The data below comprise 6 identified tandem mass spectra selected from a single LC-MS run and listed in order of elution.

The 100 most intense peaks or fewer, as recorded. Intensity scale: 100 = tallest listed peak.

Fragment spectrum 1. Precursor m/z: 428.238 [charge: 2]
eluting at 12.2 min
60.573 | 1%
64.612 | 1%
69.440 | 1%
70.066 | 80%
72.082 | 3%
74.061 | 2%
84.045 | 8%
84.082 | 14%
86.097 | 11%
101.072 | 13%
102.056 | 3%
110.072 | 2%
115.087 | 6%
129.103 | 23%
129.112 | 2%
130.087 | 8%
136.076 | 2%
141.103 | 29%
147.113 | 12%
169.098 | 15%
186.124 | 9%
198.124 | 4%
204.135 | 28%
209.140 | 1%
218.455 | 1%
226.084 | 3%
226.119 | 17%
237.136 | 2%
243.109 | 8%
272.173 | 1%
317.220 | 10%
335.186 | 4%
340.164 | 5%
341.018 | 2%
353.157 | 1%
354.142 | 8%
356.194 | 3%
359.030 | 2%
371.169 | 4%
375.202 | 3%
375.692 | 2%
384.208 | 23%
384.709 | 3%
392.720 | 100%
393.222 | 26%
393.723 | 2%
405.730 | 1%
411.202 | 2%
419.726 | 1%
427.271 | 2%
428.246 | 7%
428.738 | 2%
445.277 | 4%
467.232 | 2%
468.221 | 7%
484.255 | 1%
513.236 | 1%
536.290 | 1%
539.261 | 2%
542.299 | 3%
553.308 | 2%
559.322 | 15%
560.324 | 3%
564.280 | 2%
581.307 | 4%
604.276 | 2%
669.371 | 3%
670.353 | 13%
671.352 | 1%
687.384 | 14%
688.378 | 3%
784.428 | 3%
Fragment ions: 392.720 y7(2+), 70.066 immonium P, 141.103 a2, 204.135 y2, 393.222 y7(2+) M+1, 129.103 y1-H2O, 384.208 y7-NH3(2+), 226.119 PQ internal, 559.322 y5, 169.098 b2, 687.384 y6, 84.082 immonium K-NH3, 101.072 immonium Q, 670.353 y6-NH3, 147.113 y1, 86.097 immonium L/I, 317.220 y3, 186.124 y2-H2O, 243.109 QN internal, 130.087 y1-NH3, 84.045 immonium Q-NH3, 468.221 PQNQ internal, 340.164 PQN internal, 581.307 PQNQL internal, 198.124 PQ-CO internal, 445.277 y4, 371.169 QNQ internal, 384.709 y7-NH3(2+) M+1, 542.299 y5-NH3, 784.428 y7, 356.194 NQL internal, 560.324 y5 M+1, 427.271 y4-H2O, 411.202 b4, 539.261 b5, 393.723 y7(2+) M+2, 419.726 p-NH3(2+), 671.352 y6-NH3 M+1, 484.255 QNQL internal
Assignment: APQNQLGK
Conf.: very high
Runners-up: none
Formula: C36H62N12O12
Intensity explained: 87%
Bond coverage: 7 of 7
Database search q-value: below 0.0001
From protein: Protein AF-9 homolog (YAF9, Q4I7S1)
Organism: Gibberella zeae
Measured neutral mass: 854.461 Da

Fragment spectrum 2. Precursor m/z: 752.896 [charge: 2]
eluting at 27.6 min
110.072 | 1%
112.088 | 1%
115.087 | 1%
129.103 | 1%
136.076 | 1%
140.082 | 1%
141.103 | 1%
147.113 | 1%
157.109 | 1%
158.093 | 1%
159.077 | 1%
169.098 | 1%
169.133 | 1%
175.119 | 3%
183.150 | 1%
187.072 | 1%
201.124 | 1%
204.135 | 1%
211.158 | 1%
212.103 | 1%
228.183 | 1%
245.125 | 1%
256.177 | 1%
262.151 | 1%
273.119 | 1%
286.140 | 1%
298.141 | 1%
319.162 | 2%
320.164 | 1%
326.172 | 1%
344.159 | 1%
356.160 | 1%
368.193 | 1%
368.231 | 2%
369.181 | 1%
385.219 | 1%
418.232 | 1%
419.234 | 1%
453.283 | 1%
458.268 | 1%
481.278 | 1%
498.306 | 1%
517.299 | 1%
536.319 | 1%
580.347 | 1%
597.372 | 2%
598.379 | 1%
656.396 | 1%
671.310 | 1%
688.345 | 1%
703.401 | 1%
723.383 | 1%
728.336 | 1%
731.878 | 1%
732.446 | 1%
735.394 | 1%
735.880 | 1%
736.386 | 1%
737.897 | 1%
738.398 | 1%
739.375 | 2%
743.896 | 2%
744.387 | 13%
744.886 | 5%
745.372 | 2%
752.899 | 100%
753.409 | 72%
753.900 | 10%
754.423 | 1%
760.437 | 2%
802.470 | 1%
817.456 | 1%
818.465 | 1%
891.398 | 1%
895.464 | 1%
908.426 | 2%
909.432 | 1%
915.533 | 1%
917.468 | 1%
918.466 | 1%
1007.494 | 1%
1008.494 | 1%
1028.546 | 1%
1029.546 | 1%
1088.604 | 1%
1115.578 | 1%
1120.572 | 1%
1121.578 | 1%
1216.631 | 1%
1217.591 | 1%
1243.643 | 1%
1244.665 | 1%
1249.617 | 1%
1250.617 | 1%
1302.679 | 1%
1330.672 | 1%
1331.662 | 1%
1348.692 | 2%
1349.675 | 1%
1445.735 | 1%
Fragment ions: 752.899 p(2+), 744.387 p-NH3(2+), 744.886 p-NH3(2+) M+1, 175.119 y1, 1348.692 y12, 908.426 y8, 745.372 y7, 743.896 p-H2O(2+), 760.437 b6, 597.372 b5, 385.219 b3, 1120.572 y10, 817.456 b7, 1007.494 y9, 157.109 y1-H2O, 1249.617 y11, 112.088 immonium R-NH3, 1028.546 b9, 909.432 y8 M+1, 728.336 y7-NH3, 481.278 b4-NH3, 1243.643 b11, 580.347 b5-NH3, 498.306 b4, 136.076 immonium Y, 245.125 y2-NH3, 1121.578 y10 M+1, 1330.672 b12, 158.093 y1-NH3, 262.151 y2, 1115.578 b10, 688.345 y6, 356.160 GPNS internal, 256.177 b2, 818.465 b7 M+1, 891.398 y8-NH3, 732.446 a6, 1250.617 y11 M+1, 368.193 b3-NH3, 1008.494 y9 M+1, 212.103 PN internal, 1302.679 a12, 1029.546 b9 M+1, 671.310 y6-NH3, 228.183 a2, 598.379 b5 M+1
Assignment: RVELVYGPNSQSR
Conf.: very high
Runners-up: none
Formula: C64H105N21O21
Intensity explained: 58%
Bond coverage: 11 of 12
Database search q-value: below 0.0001
From protein: RRM domain-containing protein (FUG_LOCUS296755, A0A4U9FAF3)
Organism: Gibberella zeae
Measured neutral mass: 1503.777 Da

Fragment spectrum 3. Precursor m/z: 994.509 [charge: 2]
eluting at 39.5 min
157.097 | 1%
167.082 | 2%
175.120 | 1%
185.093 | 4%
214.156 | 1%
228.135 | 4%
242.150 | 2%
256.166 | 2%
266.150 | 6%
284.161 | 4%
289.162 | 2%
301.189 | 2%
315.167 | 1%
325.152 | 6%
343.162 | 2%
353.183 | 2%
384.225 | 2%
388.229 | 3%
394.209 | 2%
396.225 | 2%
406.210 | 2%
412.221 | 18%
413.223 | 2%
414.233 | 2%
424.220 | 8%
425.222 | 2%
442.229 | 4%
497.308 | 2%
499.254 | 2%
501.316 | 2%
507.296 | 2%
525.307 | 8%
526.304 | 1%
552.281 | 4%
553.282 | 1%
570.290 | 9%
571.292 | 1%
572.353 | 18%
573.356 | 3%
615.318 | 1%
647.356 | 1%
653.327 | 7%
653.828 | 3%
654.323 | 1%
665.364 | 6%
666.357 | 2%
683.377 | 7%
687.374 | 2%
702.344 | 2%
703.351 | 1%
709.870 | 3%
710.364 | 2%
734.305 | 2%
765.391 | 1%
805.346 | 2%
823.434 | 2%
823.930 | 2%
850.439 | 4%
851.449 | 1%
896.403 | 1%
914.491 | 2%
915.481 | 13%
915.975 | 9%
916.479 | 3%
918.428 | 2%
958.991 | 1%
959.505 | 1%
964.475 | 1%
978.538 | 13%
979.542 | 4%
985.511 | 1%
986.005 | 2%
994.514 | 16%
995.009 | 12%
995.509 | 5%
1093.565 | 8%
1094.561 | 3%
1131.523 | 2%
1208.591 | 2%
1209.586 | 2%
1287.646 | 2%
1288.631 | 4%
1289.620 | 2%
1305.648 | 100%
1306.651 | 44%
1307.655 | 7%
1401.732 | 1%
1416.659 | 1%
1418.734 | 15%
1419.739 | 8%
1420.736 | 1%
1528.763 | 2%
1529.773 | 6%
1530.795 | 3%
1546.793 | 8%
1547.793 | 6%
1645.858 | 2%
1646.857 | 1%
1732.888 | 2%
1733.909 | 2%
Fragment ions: 1305.648 y11, 1306.651 y11 M+1, 412.221 PSVQ internal, 572.353 y5, 994.514 p(2+), 1418.734 y12, 915.481 y16(2+), 978.538 y8, 995.009 p(2+) M+1, 915.975 y16(2+) M+1, 570.290 b6, 424.220 b5-H2O, 1546.793 y13, 525.307 PSVQI internal, 1419.739 y12 M+1, 1093.565 y9, 653.327 y11(2+), 1307.655 y11 M+2, 683.377 b7, 266.150 PSV-H2O internal, 1529.773 y13-NH3, 1547.793 y13 M+1, 325.152 b4-H2O, 665.364 b7-H2O, 995.509 p(2+) M+2, 1288.631 y11-NH3, 552.281 b6-H2O, 850.439 y7, 979.542 y8 M+1, 185.093 SP internal, 284.161 PSV internal, 442.229 b5, 228.135 a3, 1094.561 y9 M+1, 573.356 y5 M+1, 916.479 y16(2+) M+2, 653.828 y11(2+) M+1, 709.870 y12(2+), 388.229 y3, 986.005 p-NH3(2+), 1208.591 y10, 1732.888 y15, 167.082 SP-H2O internal, 343.162 b4, 1287.646 y11-H2O, 1645.858 y14, 1528.763 y13-H2O, 289.162 y2, 687.374 y6, 413.223 PSVQ internal M+1, 501.316 y4, 734.305 PDDKYD internal, 823.930 y14(2+) M+1, 1209.586 y10 M+1, 242.150 QI internal, 425.222 b5-H2O M+1, 414.233 a5, 823.434 y14(2+), 958.991 y17(2+), 214.156 QI-CO internal, 571.292 b6 M+1, 851.449 y7 M+1, 315.167 a4, 1420.736 y12 M+2, 1416.659 b13, 985.511 p-H2O(2+), 175.120 y1, 157.097 SP-CO internal, 765.391 y13-NH3(2+), 553.282 b6-H2O M+1, 1646.857 y14 M+1
Assignment: ASPSVQIPDDKYDALVNR
Conf.: very high
Runners-up: none
Formula: C86H138N24O30
Intensity explained: 91%
Bond coverage: 17 of 17
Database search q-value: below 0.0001
From protein: Malate dehydrogenase (FUG_LOCUS477641, A0A2H3HF96)
Organism: Gibberella zeae
Measured neutral mass: 1987.003 Da

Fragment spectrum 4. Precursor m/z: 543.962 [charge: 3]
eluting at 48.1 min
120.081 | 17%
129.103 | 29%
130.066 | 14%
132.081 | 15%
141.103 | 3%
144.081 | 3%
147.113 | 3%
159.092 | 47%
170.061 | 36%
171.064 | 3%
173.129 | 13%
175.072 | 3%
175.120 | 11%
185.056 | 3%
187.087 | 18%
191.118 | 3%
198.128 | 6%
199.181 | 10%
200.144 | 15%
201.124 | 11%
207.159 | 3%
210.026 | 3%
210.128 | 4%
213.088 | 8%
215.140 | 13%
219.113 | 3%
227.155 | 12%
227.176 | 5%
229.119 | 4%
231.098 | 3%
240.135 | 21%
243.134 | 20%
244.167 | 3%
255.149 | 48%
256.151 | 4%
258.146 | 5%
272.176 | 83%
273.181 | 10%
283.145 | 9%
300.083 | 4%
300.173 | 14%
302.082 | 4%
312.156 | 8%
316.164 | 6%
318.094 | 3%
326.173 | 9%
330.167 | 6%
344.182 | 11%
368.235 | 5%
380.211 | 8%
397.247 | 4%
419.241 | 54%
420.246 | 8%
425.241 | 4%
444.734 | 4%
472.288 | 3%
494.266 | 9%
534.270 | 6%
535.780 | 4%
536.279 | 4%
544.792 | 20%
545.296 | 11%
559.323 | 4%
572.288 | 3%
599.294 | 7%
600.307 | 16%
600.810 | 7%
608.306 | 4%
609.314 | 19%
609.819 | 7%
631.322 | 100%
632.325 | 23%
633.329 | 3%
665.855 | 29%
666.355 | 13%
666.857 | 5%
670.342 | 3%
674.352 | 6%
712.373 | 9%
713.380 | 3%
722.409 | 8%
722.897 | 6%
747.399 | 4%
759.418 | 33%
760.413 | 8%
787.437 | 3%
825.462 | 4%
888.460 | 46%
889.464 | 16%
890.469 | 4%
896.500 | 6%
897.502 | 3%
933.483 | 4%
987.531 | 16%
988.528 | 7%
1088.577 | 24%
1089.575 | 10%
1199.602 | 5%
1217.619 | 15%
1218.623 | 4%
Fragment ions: 631.322 y5, 272.176 y2, 419.241 y3, 255.149 y2-NH3, 159.092 immonium W, 888.460 y7, 759.418 y6, 665.855 y11(2+), 1088.577 y9, 632.325 y5 M+1, 240.135 EK-H2O internal, 243.134 IE internal, 609.314 y10(2+), 120.081 immonium F, 600.307 y10-H2O(2+), 987.531 y8, 889.464 y7 M+1, 1217.619 y10, 300.173 b2, 215.140 IE-CO internal, 666.355 y11(2+) M+1, 173.129 TV-CO internal, 201.124 TV internal, 344.182 IET internal, 175.120 y1, 199.181 II-CO internal, 273.181 y2 M+1, 1089.575 y9 M+1, 326.173 IET-H2O internal, 494.266 y8(2+), 420.246 y3 M+1, 312.156 ETV-H2O internal, 213.088 PD internal, 380.211 y6(2+), 988.528 y8 M+1, 600.810 y10-H2O(2+) M+1, 609.819 y10(2+) M+1, 534.270 y4, 316.164 y5(2+), 330.167 ETV internal, 258.146 EK internal, 1199.602 y10-H2O, 227.176 II internal, 666.857 y11(2+) M+2, 1218.623 y10 M+1, 256.151 y2-NH3 M+1, 229.119 VE internal, 890.469 y7 M+2, 444.734 y7(2+), 231.098 ET internal, 633.329 y5 M+2
Assignment: WIIETVEKPDFPR
Conf.: very high
Runners-up: none
Formula: C77H116N18O21
Intensity explained: 72%
Bond coverage: 11 of 12
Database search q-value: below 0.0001
From protein: Thioesterase domain-containing protein (FUG_LOCUS511814, A0A4E9EJC0)
Organism: Gibberella zeae
Measured neutral mass: 1628.864 Da

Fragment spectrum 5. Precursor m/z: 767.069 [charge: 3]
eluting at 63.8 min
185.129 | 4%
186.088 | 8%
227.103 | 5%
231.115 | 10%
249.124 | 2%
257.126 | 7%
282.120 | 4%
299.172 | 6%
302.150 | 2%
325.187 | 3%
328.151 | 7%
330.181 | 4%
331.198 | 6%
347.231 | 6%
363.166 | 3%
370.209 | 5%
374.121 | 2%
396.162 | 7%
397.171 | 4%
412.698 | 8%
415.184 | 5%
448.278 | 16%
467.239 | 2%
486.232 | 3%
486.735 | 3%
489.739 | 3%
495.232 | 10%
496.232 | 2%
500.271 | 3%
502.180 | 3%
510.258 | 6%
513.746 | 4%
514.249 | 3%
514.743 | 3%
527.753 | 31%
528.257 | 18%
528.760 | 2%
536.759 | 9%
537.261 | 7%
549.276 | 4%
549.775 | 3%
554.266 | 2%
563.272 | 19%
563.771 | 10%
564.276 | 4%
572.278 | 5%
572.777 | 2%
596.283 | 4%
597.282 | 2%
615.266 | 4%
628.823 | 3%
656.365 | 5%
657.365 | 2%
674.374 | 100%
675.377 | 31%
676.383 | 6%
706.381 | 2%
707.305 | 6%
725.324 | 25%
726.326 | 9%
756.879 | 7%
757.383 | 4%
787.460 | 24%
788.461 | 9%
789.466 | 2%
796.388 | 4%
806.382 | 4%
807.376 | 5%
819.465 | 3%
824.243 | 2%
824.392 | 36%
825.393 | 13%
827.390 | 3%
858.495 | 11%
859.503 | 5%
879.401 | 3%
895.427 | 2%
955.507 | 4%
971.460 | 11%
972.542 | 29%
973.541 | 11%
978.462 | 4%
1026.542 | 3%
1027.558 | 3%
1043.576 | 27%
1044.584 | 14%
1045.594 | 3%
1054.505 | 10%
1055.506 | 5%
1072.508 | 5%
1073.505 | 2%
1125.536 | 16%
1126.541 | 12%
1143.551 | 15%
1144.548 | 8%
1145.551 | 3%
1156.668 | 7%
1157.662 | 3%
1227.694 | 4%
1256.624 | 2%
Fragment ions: 674.374 y6, 824.392 b8, 675.377 y6 M+1, 527.753 b10-H2O(2+), 972.542 y9, 1043.576 y10, 725.324 b7, 787.460 y7, 563.272 b11-H2O(2+), 528.257 b10-H2O(2+) M+1, 1125.536 b11-H2O, 448.278 y4, 1143.551 b11, 1044.584 y10 M+1, 825.393 b8 M+1, 1126.541 b11-H2O M+1, 858.495 y8, 973.541 y9 M+1, 971.460 b9, 1054.505 b10-H2O, 231.115 FT-H2O internal, 563.771 b11-H2O(2+) M+1, 495.232 b5, 788.461 y7 M+1, 726.326 b7 M+1, 536.759 b10(2+), 1144.548 b11 M+1, 412.698 b8(2+), 186.088 AN internal, 257.126 ANA internal, 1156.668 y11, 328.151 PET internal, 396.162 b4, 537.261 b10(2+) M+1, 756.879 b15(2+), 347.231 y3, 299.172 IAN internal, 676.383 y6 M+2, 707.305 b7-H2O, 227.103 PE internal, 415.184 PETS internal, 1072.508 b10, 572.278 b11(2+), 370.209 AIAN internal, 1055.506 b10-H2O M+1, 656.365 y6-H2O, 859.503 y8 M+1, 807.376 b8-NH3, 282.120 b3, 596.283 b6, 806.382 b8-H2O, 185.129 AI internal, 955.507 y9-NH3, 757.383 b15(2+) M+1, 564.276 b11-H2O(2+) M+2, 1227.694 y12, 486.735 b9(2+) M+1, 1026.542 y10-NH3, 1157.662 y11 M+1, 1145.551 b11 M+2, 363.166 b7(2+), 486.232 b9(2+), 1045.594 y10 M+2, 628.823 b12(2+), 572.777 b11(2+) M+1, 467.239 a5, 528.760 b10-H2O(2+) M+2, 249.124 FT internal, 1073.505 b10 M+1, 496.232 b5 M+1, 789.466 y7 M+2, 657.365 y6-H2O M+1, 597.282 b6 M+1, 1256.624 b12
Assignment: SGHNVTEVFTAIANAIPETSLK
Conf.: very high
Runners-up: none
Formula: C101H163N27O34
Intensity explained: 89%
Bond coverage: 16 of 21
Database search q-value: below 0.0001
From protein: Uncharacterized protein (FUG_LOCUS407411, A0A2H3HRG5)
Organism: Gibberella zeae
Measured neutral mass: 2298.185 Da

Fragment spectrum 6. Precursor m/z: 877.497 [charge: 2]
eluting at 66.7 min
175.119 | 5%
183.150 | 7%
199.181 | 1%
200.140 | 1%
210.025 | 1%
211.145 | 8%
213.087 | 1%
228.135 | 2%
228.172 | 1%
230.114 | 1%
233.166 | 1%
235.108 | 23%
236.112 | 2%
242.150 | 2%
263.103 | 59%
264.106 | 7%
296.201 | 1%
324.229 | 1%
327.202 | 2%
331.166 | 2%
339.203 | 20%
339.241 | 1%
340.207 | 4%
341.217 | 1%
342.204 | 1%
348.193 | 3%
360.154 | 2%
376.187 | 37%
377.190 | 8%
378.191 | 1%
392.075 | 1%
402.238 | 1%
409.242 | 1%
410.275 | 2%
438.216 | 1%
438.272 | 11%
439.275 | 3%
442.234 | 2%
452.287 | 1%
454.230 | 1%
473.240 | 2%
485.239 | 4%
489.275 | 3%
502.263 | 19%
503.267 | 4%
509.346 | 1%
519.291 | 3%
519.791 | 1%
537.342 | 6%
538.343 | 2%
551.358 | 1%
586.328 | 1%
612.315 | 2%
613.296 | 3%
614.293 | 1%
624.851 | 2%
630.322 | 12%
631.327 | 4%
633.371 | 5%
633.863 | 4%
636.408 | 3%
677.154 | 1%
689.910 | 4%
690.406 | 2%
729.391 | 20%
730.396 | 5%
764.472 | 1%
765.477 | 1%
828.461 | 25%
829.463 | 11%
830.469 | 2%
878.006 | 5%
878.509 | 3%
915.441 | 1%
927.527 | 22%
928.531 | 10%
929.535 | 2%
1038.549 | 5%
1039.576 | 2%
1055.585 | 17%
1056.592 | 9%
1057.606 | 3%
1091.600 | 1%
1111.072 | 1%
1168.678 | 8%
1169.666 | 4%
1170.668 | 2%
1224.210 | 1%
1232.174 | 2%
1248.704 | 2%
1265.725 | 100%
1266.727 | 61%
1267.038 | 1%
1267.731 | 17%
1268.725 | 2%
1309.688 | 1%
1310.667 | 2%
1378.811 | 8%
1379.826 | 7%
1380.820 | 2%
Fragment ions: 1265.725 y11, 1266.727 y11 M+1, 263.103 b2, 376.187 b3, 828.461 y7, 235.108 a2, 927.527 y8, 339.203 PLQ internal, 729.391 y6, 502.263 y4, 1055.585 y9, 1267.731 y11 M+2, 630.322 y5, 829.463 y7 M+1, 438.272 PLQV internal, 928.531 y8 M+1, 1056.592 y9 M+1, 1378.811 y12, 1168.678 y10, 211.145 LP internal, 377.190 b3 M+1, 183.150 LP-CO internal, 264.106 b2 M+1, 1379.826 y12 M+1, 537.342 PLQVV internal, 175.119 y1, 730.396 y6 M+1, 633.371 y11(2+), 631.327 y5 M+1, 503.267 y4 M+1, 689.910 y12(2+), 485.239 y4-NH3, 340.207 PLQ internal M+1, 348.193 a3, 519.291 y9-H2O(2+), 636.408 PLQVVV internal, 439.275 PLQV internal M+1, 613.296 y5-NH3, 489.275 b4, 929.535 y8 M+2, 242.150 LQ internal, 538.343 PLQVV internal M+1, 624.851 y11-NH3(2+), 1248.704 y11-NH3, 228.135 QV internal, 236.112 a2 M+1, 612.315 y5-H2O, 1268.725 y11 M+3, 327.202 QVV internal, 1380.820 y12 M+2, 690.406 y12(2+) M+1, 830.469 y7 M+2, 586.328 b5, 200.140 QV-CO internal, 324.229 ILP internal, 519.791 y9-H2O(2+) M+1, 341.217 LQV internal, 452.287 LPLQ internal, 378.191 b3 M+2
Assignment: DFILPLQVVVQPTER
Conf.: very high
Runners-up: none
Formula: C81H132N20O23
Intensity explained: 90%
Bond coverage: 11 of 14
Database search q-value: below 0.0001
Measured neutral mass: 1752.979 Da

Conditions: In terms of species, the sample is from Fusarium graminearum. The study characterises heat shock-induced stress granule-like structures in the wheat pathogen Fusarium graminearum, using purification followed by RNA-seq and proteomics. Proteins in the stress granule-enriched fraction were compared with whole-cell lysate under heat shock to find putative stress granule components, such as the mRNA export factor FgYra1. Experimental condition: extract: stress granule-enriched fraction. Peptides were generated by digestion with trypsin. Measured on Q Exactive.